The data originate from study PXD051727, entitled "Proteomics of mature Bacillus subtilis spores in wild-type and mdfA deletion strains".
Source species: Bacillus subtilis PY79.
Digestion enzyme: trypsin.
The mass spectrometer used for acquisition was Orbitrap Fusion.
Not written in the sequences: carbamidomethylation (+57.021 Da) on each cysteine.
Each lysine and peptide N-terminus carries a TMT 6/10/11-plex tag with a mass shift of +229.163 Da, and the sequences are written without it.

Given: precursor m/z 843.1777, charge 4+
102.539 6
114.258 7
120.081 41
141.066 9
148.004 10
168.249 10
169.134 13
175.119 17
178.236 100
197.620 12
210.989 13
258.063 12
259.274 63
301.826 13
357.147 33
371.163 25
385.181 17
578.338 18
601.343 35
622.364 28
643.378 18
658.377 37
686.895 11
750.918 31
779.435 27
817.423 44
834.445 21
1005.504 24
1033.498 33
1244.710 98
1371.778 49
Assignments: 1371.778: b9, 817.423: y7, 120.081: imm(F), 601.343: y5, 1033.498: y9, 622.364: b7 2+, 834.445: b12-NH3 2+, 175.119: y1
Shortlist:
- KQNQQSAAGQGQFGTEFASETDAQQVR (50%)
- KQNQQSAAGQGQFGTEFASETN[+0.9840]AQQVR (5%)